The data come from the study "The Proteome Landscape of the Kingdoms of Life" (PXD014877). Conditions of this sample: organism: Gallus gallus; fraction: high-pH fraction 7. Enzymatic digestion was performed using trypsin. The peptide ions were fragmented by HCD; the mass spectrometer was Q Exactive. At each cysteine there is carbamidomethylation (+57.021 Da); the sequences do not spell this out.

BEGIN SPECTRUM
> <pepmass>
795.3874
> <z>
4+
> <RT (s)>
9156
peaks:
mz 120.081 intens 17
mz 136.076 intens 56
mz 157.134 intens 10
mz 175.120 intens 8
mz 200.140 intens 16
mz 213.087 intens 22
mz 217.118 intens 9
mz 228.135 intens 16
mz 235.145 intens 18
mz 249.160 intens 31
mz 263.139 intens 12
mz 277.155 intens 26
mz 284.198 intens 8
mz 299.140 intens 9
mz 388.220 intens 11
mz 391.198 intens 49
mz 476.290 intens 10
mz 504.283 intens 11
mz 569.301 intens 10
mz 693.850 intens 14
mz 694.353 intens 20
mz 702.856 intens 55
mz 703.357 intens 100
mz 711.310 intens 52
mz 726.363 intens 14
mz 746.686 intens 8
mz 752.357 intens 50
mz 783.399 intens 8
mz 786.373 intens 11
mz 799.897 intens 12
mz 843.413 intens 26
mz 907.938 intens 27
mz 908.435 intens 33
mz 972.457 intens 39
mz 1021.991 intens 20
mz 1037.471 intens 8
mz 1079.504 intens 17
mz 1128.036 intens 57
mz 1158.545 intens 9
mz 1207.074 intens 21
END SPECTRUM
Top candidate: YLNIYVGTPDVEESFNVTRPVSPHECR
Match probability: 99%
Not ruled out: none
Calculated monoisotopic mass: 3177.5189 Da | Precursor error: +0.5 ppm | Explained intensity: 64% | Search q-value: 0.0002 | Protein match: DNA-directed RNA polymerase subunit beta (POLR3B, A0A8V0Y347) | Residues: 71-97 | Species: Gallus gallus | Neutral mass: 3177.520 Da | Stretches of unproven order: Y1-L2, Y5-V6, G7-T8, N16-C26
Matched peaks: y19++ at 1128.04 | immonium Y at 136.08 | y19+++ at 752.36 | b3 at 391.20 | y16++ at 972.46 | y15++ 13C at 908.44 | a2 at 249.16 | y15++ at 907.94 | b2 at 277.16 | y14++ at 843.41 | internal PD at 213.09 | y21++ at 1207.07 | y17++ at 1021.99 | internal YV-CO at 235.15 | y18++ at 1079.50 | immonium F at 120.08 | internal LN-CO at 200.14 | internal LN at 228.14 | y12++ at 726.36 | internal YV at 263.14 | y13++ at 799.90 | b4 at 504.28 | a4 at 476.29 | y1 at 175.12